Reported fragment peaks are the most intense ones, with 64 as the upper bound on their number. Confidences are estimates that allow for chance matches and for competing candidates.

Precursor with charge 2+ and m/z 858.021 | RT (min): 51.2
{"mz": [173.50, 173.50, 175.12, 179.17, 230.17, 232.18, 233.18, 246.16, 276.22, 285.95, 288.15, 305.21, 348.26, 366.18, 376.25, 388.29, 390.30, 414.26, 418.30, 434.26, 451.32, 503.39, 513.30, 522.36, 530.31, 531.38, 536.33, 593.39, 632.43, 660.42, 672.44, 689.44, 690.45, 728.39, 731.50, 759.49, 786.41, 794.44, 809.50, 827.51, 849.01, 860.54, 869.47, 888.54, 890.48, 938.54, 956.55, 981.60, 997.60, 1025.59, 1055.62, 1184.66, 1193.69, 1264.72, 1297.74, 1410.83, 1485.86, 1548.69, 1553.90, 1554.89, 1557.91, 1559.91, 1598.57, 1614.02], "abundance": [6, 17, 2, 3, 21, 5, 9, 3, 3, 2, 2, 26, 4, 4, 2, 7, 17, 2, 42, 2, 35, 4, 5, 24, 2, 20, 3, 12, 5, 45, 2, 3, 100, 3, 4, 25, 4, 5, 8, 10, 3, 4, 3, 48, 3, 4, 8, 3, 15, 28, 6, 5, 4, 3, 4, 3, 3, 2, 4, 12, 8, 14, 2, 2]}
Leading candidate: [+304.2071]-LLEVEHPAAK[+304.2071]
Confidence: 0.99
PTMs: a TMTpro tag on the N-terminus and a TMTpro tag on K10
Elemental formula: C66[13C]14H133N15[15N]4O21
Explained intensity: 75%
Backbone bonds with an ion: 9 of 9
Neutral mass: 1714.027 Da
Stretches of unproven order: none
What each peak is: {"y1+ +K[+304.2071]": 451.32, "y2+ +A": 522.36, "y3+ +A": 593.39, "y4+ +P": 690.45, "y5+ +H": 827.51, "y5++": 414.26, "y6+ +E": 956.55, "y7+ +V": 1055.62, "y8+ +E": 1184.66, "y9+ +L": 1297.74, "b1+ +[+304.2071]-L": 418.30, "b2+ +L": 531.38, "b3+ +E": 660.42, "b4+ +V": 759.49, "b5+ +E": 888.54, "b6+ +H": 1025.59, "b6++": 513.30, "b8+ +PA": 1193.69, "b9+ +A": 1264.72, "y4-H2O+": 672.44, "y6-H2O+": 938.54, "a1+": 390.30, "a2+": 503.39, "a3+": 632.43, "a4+": 731.50, "a5+": 860.54, "a6+": 997.60, "parent-H2O++": 849.01, "VEH internal": 366.18, "intact tag": 305.21}

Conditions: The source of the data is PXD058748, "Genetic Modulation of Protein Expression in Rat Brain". Sample source (organism): Rattus norvegicus. Sample details: material: whole brain. The digesting enzyme was trypsin. These are HCD spectra acquired on Orbitrap Fusion.